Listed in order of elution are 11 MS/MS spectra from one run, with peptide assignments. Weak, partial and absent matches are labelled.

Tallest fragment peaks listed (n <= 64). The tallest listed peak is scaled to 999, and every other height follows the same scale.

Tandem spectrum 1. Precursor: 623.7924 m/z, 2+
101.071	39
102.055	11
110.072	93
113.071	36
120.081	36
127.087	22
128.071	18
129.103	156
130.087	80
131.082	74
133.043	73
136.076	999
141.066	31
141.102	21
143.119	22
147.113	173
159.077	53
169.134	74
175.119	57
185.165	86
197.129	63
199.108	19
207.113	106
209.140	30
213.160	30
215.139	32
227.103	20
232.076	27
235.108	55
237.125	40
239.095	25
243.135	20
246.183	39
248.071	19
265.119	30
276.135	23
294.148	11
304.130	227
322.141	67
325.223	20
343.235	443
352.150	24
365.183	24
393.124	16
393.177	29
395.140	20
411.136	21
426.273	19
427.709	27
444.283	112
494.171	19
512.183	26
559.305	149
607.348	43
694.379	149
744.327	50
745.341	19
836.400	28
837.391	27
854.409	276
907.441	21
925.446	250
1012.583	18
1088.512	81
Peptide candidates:
#1 GTYAC[Carbamidomethyl]SYTPVK | 99%
From protein: Filamin-B (FLNB, O75369)
Position in protein: 702-712
Fragment annotation: 129.103 y1-H2O, 130.087 y1-NH3, 131.082 a2, 133.043 imm C(cam), 136.076 imm Y, 141.066 b2-H2O, 147.113 y1, 159.077 b2, 169.134 int(PV-CO), 197.129 int(PV), 199.108 int(TP), 207.113 int(YA-CO), 232.076 int(AC[Carbamidomethyl]), 235.108 int(YA), 237.125 int(TY-CO), 246.183 y2, 248.071 int(C[Carbamidomethyl]S), 265.119 int(TY), 294.148 a3, 304.130 b3-H2O, 322.141 b3, 325.223 y3-H2O, 343.235 y3, 352.150 int(SYT), 365.183 a4, 393.124 int(C[Carbamidomethyl]SY-H2O), 393.177 b4, 395.140 int(YAC[Carbamidomethyl]), 411.136 int(C[Carbamidomethyl]SY), 426.273 y4-H2O, 427.709 y7^2, 444.283 y4, 512.183 int(C[Carbamidomethyl]SYT), 607.348 y5, 694.379 y6, 836.400 y7-H2O, 837.391 y7-NH3, 854.409 y7, 907.441 y8-H2O, 925.446 y8, 1088.512 y9

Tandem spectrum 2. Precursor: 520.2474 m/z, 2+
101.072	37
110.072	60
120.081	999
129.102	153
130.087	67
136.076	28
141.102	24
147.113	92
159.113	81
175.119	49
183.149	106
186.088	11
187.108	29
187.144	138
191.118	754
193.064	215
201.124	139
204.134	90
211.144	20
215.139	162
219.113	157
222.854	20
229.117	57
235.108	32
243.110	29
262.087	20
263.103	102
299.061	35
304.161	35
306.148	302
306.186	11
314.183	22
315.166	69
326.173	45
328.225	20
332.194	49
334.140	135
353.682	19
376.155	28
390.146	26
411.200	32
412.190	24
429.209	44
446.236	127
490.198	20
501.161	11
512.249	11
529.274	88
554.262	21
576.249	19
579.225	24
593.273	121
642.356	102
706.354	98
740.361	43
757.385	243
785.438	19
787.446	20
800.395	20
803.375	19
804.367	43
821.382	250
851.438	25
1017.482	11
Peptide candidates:
#1 AFDLM[Oxidation]NQGK | 99%
From protein: All-trans-retinol dehydrogenase [NAD(+)] ADH4 (ADH4, P08319)
Position in protein: 364-372
Fragment annotation: 101.072 imm Q, 120.081 imm F, 129.102 y1-H2O, 130.087 y1-NH3, 147.113 y1, 186.088 int(QG), 187.108 y2-NH3, 191.118 a2, 201.124 int(DL-CO), 204.134 y2, 219.113 b2, 229.117 int(DL), 235.108 int(FD-CO), 243.110 int(NQ), 262.087 int(M[Oxidation]N), 263.103 int(FD), 306.148 a3, 314.183 y3-H2O, 315.166 y3-NH3, 332.194 y3, 334.140 b3, 353.682 y6^2, 376.155 int(DLM[Oxidation]), 390.146 int(M[Oxidation]NQ), 429.209 b4-H2O, 446.236 y4, 490.198 int(DLM[Oxidation]N), 529.274 y5-CH4SO, 576.249 b5-H2O, 593.273 y5, 642.356 y6-CH4SO, 706.354 y6, 757.385 y7-CH4SO, 803.375 y7-H2O, 821.382 y7

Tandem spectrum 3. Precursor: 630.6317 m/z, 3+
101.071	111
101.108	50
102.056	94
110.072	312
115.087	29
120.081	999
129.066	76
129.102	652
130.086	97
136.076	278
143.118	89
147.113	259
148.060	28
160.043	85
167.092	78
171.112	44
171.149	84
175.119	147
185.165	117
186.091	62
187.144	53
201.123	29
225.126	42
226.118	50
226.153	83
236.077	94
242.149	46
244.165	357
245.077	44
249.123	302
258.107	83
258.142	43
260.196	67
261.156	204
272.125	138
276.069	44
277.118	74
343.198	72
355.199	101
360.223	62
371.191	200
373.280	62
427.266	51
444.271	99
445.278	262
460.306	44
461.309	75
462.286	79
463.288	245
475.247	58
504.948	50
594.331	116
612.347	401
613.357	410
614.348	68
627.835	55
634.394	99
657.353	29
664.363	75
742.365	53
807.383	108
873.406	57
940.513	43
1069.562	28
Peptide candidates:
#1 FEDEDGKEYIYKEPK | 99%
From protein: Dedicator of cytokinesis protein 9 (DOCK9, Q9BZ29)
Position in protein: 1807-1821
Fragment annotation: 101.108 imm K, 102.056 imm E, 120.081 imm F, 129.102 y1-H2O, 130.086 y1-NH3, 136.076 imm Y, 147.113 y1, 226.153 y2-H2O, 242.149 y4-H2O^2, 244.165 y2, 249.123 a2, 277.118 b2, 355.199 y3-H2O, 627.835 y10^2, 664.363 y5, 807.383 y13^2, 940.513 y7, 1069.562 y8

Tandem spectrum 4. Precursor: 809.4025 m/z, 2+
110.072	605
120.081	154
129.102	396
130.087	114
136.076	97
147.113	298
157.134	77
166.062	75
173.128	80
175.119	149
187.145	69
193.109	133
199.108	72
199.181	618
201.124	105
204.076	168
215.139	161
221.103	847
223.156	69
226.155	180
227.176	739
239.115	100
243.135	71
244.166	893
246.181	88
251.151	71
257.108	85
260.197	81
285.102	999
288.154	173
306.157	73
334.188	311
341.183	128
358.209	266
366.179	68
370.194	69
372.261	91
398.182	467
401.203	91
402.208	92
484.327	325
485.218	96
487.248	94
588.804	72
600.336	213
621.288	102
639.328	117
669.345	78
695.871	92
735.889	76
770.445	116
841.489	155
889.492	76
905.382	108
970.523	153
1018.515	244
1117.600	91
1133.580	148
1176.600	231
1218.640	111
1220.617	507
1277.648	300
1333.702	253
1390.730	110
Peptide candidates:
#1 M[Oxidation]HISYEAGILENPK | 99%
From protein: Argininosuccinate synthase (ASS1, P00966)
Position in protein: 186-199
Fragment annotation: 110.072 imm H, 129.102 y1-H2O, 130.087 y1-NH3, 136.076 imm Y, 147.113 y1, 173.128 int(IS-CO), 201.124 int(IS), 215.139 int(LE-CO), 221.103 b2-CH4SO, 223.156 int(HI-CO), 226.155 y2-H2O, 243.135 int(LE), 244.166 y2, 251.151 int(HI), 257.108 a2, 285.102 b2, 334.188 b3-CH4SO, 341.183 y3-NH3, 358.209 y3, 370.194 a3, 398.182 b3, 485.218 b4, 487.248 y4, 600.336 y5, 735.889 y13^2, 770.445 y7, 905.382 b8, 970.523 y9, 1133.580 y10, 1220.617 y11, 1333.702 y12
Likely interfering peptide: LLITGTEQFNQKPK/2 at m/z 808.95, with 227.176 b2, 372.261 y3, 889.492 y7, 1176.600 y10, 1277.648 y11, 1390.730 y12

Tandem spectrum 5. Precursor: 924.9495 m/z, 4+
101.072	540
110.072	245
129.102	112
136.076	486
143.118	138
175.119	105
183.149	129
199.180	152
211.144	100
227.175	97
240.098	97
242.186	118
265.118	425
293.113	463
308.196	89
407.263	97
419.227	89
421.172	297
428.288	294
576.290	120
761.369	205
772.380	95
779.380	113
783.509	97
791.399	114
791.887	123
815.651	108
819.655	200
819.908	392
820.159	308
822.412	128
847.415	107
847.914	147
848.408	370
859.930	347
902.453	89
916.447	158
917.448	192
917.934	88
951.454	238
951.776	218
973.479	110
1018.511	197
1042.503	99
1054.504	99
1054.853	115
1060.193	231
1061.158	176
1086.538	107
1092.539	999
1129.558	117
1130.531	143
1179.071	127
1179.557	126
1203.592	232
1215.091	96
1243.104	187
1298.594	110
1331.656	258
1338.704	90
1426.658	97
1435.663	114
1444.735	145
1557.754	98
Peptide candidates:
#1 YEQPPLVQQQGAGSEHIDHHIQGQGLSGQGLC[Carbamidomethyl]AR isolated at M+1 | 80%
Fragment annotation: 101.072 imm Q, 110.072 imm H, 136.076 imm Y, 175.119 y1, 183.149 int(PL-CO), 211.144 int(PL), 265.118 a2, 293.113 b2, 308.196 int(PPL), 407.263 int(PPLV), 421.172 b3, 576.290 y5, 761.369 y7, 791.399 y15^2, 819.655 y31^4, 819.908 y31^4 isotope, 820.159 y31^4 2nd isotope, 848.408 y8, 859.930 y16^2, 917.448 y17^2, 1018.511 y10, 1042.503 y19^2, 1060.193 y30^3, 1092.539 y31^3, 1129.558 y11-NH3, 1179.071 y22^2, 1203.592 y12, 1243.104 y24^2, 1298.594 y25-NH3^2, 1331.656 y13, 1426.658 y27-NH3^2, 1444.735 y14

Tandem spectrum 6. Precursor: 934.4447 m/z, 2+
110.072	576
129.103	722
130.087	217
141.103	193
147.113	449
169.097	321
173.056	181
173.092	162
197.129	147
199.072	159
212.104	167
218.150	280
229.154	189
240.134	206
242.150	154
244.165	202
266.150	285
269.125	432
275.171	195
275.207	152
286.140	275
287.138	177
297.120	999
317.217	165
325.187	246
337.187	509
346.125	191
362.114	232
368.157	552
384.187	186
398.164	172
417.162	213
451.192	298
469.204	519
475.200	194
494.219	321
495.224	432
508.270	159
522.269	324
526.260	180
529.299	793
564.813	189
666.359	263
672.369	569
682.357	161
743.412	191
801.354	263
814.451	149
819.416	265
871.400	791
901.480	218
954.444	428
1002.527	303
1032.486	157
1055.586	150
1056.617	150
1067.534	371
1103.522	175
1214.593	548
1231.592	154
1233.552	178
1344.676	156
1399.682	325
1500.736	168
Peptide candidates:
#1 [Gln->pyro-Glu]-QGGAATGQFLC[Carbamidomethyl]QHPDVAK | 99%
From protein: 4-trimethylaminobutyraldehyde dehydrogenase (ALDH9A1, P49189)
Position in protein: 210-227
Fragment annotation: 110.072 imm H, 129.103 y1-H2O, 130.087 y1-NH3, 147.113 y1, 218.150 y2, 269.125 a4, 286.140 int(DVA), 287.138 int(TGQ), 297.120 b4, 317.217 y3, 368.157 b5, 451.192 b6-H2O, 469.204 b6, 529.299 y5, 666.359 y6, 801.354 b9, 954.444 y8, 1067.534 y9, 1214.593 y10, 1399.682 y12, 1500.736 y13

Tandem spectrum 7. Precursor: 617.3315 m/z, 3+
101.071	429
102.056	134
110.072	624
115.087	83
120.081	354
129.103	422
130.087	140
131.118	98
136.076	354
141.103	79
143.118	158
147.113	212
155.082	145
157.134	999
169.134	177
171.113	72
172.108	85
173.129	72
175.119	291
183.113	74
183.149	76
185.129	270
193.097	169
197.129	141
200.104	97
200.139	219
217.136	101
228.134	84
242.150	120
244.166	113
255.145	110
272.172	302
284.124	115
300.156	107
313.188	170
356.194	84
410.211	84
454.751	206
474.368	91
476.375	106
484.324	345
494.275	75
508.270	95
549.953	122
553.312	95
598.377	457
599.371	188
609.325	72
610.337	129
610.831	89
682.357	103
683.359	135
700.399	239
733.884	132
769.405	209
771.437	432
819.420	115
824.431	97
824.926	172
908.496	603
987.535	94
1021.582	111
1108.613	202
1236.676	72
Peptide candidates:
#1 AIQATEQSIHATDLVPR | 99%
From protein: Peroxisomal membrane protein 11A (PEX11A, O75192)
Position in protein: 67-83
Fragment annotation: 101.071 imm Q, 102.056 imm E, 110.072 imm H, 157.134 a2, 169.134 int(VP-CO), 172.108 int(QA-CO), 175.119 y1, 185.129 b2, 197.129 int(VP), 200.104 int(QA), 242.150 int(IQ), 255.145 y2-NH3, 272.172 y2, 313.188 b3, 454.751 y8^2, 484.324 y4, 683.359 y12^2, 700.399 y6, 733.884 y13^2, 769.405 y14^2, 771.437 y7, 824.431 y15-H2O^2, 824.926 y15-NH3^2, 908.496 y8, 1021.582 y9, 1108.613 y10, 1236.676 y11

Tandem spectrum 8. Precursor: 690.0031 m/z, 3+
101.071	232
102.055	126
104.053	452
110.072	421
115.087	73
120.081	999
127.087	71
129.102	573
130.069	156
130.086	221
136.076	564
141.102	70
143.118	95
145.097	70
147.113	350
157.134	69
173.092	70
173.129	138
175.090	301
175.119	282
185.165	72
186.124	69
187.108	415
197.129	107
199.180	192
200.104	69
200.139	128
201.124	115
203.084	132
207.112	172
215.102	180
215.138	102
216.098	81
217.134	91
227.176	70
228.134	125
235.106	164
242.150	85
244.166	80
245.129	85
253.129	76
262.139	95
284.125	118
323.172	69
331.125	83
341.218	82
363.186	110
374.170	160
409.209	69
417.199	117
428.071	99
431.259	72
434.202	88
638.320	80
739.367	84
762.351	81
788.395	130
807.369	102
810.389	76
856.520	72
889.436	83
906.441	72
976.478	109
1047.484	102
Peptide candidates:
#1 FSAQPFEITASTNNEGNLK | 90%
From protein: Apolipoprotein B-100 (APOB, P04114)
Position in protein: 3039-3057
Fragment annotation: 101.071 imm Q, 102.055 imm E, 120.081 imm F, 129.102 y1-H2O, 130.086 y1-NH3, 147.113 y1, 207.112 a2, 235.106 b2, 374.170 int(PFE), 431.259 y4, 434.202 b4, 788.395 y7, 807.369 b7, 889.436 y8, 976.478 y9

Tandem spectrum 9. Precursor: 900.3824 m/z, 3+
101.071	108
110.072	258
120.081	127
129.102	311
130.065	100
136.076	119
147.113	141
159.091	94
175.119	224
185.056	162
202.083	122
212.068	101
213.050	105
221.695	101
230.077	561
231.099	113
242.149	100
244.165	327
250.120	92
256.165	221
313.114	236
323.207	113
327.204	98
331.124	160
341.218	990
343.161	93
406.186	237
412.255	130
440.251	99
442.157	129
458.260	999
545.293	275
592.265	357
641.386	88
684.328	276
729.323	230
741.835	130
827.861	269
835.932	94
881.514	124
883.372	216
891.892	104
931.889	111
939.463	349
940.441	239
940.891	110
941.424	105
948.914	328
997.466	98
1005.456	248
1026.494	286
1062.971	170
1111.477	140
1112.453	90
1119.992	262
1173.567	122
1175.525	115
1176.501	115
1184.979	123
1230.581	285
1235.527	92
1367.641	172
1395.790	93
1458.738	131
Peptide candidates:
#1 DNTENDLNQGDDHGFSPLHWAC[Carbamidomethyl]R isolated at M+1 | 85%
From protein: Scaffold protein ILK (ILK, Q13418)
Position in protein: 21-43
Fragment annotation: 101.071 imm Q, 110.072 imm H, 120.081 imm F, 159.091 imm W, 175.119 y1, 202.083 a2, 212.068 b2-H2O, 213.050 b2-NH3, 230.077 b2, 231.099 int(TE), 313.114 b3-H2O, 331.124 b3, 343.161 int(NDL), 406.186 y3, 442.157 b4-H2O, 592.265 y4, 684.328 y11^2, 729.323 y5, 741.835 y12^2, 827.861 y14^2, 883.372 y15-NH3^2, 891.892 y15^2, 939.463 y7, 948.914 y16^2, 1005.456 y17^2, 1026.494 y8, 1062.971 y18^2, 1111.477 y19-NH3^2, 1119.992 y19^2, 1173.567 y9, 1230.581 y10, 1367.641 y11

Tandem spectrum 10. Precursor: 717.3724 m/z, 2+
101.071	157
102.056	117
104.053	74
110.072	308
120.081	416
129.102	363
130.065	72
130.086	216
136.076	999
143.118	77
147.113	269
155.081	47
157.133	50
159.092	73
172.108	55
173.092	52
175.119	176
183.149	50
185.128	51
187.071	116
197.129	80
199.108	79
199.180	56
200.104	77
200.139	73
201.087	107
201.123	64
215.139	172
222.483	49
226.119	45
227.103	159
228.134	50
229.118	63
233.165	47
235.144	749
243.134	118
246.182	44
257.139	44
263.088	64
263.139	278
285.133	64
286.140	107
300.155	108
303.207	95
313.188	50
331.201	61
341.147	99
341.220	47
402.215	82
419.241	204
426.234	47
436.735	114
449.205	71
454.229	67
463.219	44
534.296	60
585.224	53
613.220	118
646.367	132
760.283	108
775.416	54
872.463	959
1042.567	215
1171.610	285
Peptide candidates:
#1 YVEGLPENIPFR | 99%
From protein: General transcription factor II-I (GTF2I, P78347)
Position in protein: 503-514
Fragment annotation: 102.056 imm E, 120.081 imm F, 136.076 imm Y, 175.119 y1, 187.071 int(EG), 199.108 int(PE-CO), 200.139 int(NI-CO), 201.123 int(VE-CO), 227.103 int(PE), 228.134 int(NI), 229.118 int(VE), 235.144 a2, 263.139 b2, 286.140 int(VEG), 300.155 int(EGL), 341.147 int(PEN), 402.215 y3-NH3, 419.241 y3, 436.735 y7^2, 449.205 b4, 454.229 int(LPEN), 646.367 y5, 775.416 y6, 872.463 y7, 1042.567 y9, 1171.610 y10

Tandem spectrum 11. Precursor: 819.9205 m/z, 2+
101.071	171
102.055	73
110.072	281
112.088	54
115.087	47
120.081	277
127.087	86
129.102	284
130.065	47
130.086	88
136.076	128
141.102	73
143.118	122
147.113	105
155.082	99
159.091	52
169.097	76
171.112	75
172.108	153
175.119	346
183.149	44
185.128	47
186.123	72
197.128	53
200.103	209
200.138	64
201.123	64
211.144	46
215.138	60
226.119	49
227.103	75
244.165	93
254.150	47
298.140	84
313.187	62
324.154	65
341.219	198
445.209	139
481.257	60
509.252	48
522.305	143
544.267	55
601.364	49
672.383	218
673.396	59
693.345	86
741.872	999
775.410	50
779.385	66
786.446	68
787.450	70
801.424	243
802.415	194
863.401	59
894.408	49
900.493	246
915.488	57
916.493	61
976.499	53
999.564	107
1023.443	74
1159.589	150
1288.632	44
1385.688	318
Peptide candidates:
#1 VGPPEC[Carbamidomethyl]VVEGALNAAR | 99%
From protein: Formimidoyltransferase-cyclodeaminase (FTCD, O95954)
Position in protein: 52-67
Fragment annotation: 102.055 imm E, 112.088 imm R-NH3, 129.102 a2, 175.119 y1, 254.150 b3, 324.154 int(PPE), 672.383 y7, 693.345 y13^2, 741.872 y14^2, 801.424 y8, 900.493 y9, 999.564 y10, 1159.589 y11, 1288.632 y12, 1385.688 y13

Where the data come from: The sample was sourced from Homo sapiens. Recorded for this sample: material: liver tissue; method: LC-MS/MS, Q Exactive HF. Fragmentation | HCD.